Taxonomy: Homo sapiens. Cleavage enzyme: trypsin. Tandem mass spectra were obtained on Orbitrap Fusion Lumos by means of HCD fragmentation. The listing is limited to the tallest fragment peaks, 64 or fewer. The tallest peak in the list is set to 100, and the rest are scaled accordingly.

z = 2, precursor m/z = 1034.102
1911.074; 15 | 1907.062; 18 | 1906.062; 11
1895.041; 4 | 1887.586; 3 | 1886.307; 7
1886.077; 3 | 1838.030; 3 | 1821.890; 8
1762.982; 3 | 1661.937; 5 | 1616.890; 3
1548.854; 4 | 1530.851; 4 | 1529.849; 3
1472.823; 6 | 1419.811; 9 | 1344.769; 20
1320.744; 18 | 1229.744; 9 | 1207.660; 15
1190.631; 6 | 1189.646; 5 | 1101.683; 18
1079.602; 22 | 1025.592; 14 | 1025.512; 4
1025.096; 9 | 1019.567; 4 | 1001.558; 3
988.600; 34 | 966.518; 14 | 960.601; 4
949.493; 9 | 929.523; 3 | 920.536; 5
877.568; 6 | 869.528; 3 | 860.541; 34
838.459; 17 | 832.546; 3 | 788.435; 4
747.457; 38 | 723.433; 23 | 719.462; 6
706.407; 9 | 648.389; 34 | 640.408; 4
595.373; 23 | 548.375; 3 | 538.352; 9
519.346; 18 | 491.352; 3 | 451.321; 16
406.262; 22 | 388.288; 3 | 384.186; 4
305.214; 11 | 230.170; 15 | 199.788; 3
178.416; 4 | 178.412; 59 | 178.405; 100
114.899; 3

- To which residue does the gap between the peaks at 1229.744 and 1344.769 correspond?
  The match is aspartate (D): gap 115.025, residue mass 115.027.

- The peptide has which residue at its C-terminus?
  Lysine, i.e. K.

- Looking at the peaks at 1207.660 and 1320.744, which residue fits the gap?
  They sit 113.084 apart, and that matches leucine or isoleucine (L/I) (residue mass 113.084).

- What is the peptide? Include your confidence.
  #1 (tmtpro)-TIEVLQLQDQGSK(tmtpro) 99%

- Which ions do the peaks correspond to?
  cleaved tag = 305.214, b1 = 406.262, y1 = 451.321, a2 = 491.352, b2 = 519.346, y2 = 538.352, y3 = 595.373, b3 = 648.389, y4-NH3 = 706.407, a4 = 719.462, y4 = 723.433, b4 = 747.457, a5 = 832.546, y5 = 838.459, b5 = 860.541, y6-NH3 = 949.493, a6 = 960.601, y6 = 966.518, b6 = 988.600, precursor-H2O²⁺ = 1025.096, precursor-NH3²⁺ = 1025.592, y7 = 1079.602, b7 = 1101.683, y8-H2O = 1189.646, y8-NH3 = 1190.631, y8 = 1207.660, b8 = 1229.744, y9 = 1320.744, b9 = 1344.769, y10 = 1419.811, b10 = 1472.823, b11 = 1529.849, y11-H2O = 1530.851, y11 = 1548.854, b12 = 1616.890, y12 = 1661.937